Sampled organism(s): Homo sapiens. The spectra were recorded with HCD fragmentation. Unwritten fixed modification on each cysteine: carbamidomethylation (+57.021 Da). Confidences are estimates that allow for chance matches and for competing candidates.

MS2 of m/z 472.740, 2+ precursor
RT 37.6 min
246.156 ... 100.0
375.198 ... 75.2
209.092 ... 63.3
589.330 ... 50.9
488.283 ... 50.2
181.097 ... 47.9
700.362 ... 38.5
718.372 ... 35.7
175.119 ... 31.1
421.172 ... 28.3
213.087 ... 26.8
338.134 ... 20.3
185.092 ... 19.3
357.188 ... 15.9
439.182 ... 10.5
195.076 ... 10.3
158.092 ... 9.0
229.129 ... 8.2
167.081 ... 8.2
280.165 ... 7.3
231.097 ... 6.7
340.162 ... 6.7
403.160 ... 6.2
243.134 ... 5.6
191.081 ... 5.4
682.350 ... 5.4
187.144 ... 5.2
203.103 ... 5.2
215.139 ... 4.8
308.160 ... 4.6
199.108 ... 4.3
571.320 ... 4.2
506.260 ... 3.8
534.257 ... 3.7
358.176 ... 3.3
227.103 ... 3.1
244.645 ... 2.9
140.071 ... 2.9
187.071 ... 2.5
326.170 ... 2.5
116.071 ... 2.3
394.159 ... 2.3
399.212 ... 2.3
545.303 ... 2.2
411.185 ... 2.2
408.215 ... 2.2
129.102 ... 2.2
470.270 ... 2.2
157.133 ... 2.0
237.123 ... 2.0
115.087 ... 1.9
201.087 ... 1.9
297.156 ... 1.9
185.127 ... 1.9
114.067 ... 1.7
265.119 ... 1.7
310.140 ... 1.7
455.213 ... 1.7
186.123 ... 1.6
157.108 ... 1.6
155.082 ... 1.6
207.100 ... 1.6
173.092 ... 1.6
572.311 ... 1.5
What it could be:
1. EPETLEAR - high
Calculated monoisotopic mass: 943.4611 Da; Bonds covered: 7 of 7; Taxon: Homo sapiens; Neutral mass: 943.465 Da; Order not fixed by the main ion series: none
Peak labels: 157.11 -> y1-H2O, 158.09 -> y1-NH3, 173.09 -> internal EA-CO, 175.12 -> y1, 187.14 -> internal TL-CO, 199.11 -> a2, 201.09 -> internal EA, 203.10 -> internal ET-CO, 209.09 -> b2-H2O, 213.09 -> internal ET-H2O, 215.14 -> internal TL, 227.10 -> b2, 229.13 -> y2-NH3, 231.10 -> internal ET, 243.13 -> internal LE, 244.65 -> y4²⁺, 246.16 -> y2, 338.13 -> b3-H2O, 357.19 -> y3-H2O, 358.18 -> y3-NH3, 375.20 -> y3, 399.21 -> y7-H2O²⁺, 408.22 -> y7²⁺, 439.18 -> b4-H2O, 470.27 -> y4-H2O, 488.28 -> y4, 571.32 -> y5-H2O, 589.33 -> y5, 700.36 -> y6-H2O, 718.37 -> y6